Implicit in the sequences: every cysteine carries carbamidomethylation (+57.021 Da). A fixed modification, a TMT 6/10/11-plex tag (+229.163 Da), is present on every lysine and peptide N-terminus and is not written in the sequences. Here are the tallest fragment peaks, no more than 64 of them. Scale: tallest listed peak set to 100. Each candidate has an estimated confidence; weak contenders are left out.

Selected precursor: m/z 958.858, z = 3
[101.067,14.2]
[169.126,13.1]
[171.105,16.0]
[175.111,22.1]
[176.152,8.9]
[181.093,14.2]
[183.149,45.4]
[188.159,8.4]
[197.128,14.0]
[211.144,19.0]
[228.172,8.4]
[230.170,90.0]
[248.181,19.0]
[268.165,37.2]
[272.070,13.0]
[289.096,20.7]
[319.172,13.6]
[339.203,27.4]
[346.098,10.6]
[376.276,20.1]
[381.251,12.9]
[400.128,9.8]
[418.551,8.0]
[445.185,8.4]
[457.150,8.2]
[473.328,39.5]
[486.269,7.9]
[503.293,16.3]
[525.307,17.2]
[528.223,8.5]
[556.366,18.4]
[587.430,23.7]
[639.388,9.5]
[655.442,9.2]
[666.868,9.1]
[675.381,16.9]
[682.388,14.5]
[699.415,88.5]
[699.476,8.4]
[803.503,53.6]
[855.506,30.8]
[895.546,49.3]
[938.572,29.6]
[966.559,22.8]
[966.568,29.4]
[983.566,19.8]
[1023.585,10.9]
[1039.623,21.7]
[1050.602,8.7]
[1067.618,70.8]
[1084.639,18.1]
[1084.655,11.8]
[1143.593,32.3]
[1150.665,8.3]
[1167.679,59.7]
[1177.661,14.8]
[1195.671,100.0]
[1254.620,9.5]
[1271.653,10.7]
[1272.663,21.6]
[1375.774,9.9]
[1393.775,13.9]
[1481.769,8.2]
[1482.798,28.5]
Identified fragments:
319.172 y3+
503.293 y5+
699.415 y7+
855.506 y9+
983.566 y10+
1143.593 y11+
1271.653 y12+
587.430 b1+
803.503 b3+
966.568 b4+
1067.618 b5+
1195.671 b6+
1393.775 b8+
486.269 y5-NH3+
682.388 y7-NH3+
1254.620 y12-NH3+
525.307 b5-H2O++
1177.661 b6-H2O+
1375.774 b8-H2O+
938.572 a4+
1039.623 a5+
1167.679 a6+
183.149 int PI-CO
197.128 int VP
211.144 int PI
268.165 int PVA
289.096 int QC
339.203 int PIQ
381.251 int PVAL
445.185 int CQGV
230.170 tag ion
Best candidate: KSEYTQPTPIQCQGVPVALSGR
Confidence: 0.99
Chemical formula: C120[13C]8H210N32[15N]2O38S
Calculated monoisotopic mass: 2873.5475 Da
Intensity explained: 66%
Cleavages seen: 13 of 21
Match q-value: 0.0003
Protein's organism: Homo sapiens
Precursor neutral mass: 2873.552 Da

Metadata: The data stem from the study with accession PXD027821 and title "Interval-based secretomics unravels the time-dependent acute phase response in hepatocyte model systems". The sample under study is from Homo sapiens. Proteolytic enzyme: trypsin. Note that the instrument was Q Exactive.